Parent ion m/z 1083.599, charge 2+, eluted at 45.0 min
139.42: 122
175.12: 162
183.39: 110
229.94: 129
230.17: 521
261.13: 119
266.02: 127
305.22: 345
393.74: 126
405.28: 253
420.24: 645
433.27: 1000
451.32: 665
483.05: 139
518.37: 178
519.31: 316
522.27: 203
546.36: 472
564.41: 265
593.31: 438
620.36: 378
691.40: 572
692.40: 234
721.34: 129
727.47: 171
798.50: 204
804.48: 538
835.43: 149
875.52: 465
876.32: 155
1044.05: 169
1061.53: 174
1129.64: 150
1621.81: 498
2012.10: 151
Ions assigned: 451.32 is y1+ +K(+304.21), 564.41 is y2+ +L, 727.47 is y3+ +Y, 798.50 is y4+ +A, 420.24 is b1+ +(+304.21)-D, 519.31 is b2+ +V, 620.36 is b3+ +T, 691.40 is b4+ +A, 804.48 is b5+ +L, 875.52 is b6+ +A, 305.22 is whole tag
Best hit: (+304.21)-DVTALAYSQDAYLK(+304.21) (prob. 0.90)
Elemental formula: C86[13C]14H158N18[15N]4O30 | Calculated monoisotopic mass: 2165.1865 Da | Backbone bonds with an ion: 10 of 13 | Taxon: Mus musculus

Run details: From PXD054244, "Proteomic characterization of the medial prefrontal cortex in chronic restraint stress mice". The sample derives from Mus musculus. Recorded for this sample: material: medial prefrontal cortex. Enzyme used for proteolysis: trypsin. The mass spectrometer was Orbitrap Fusion Lumos.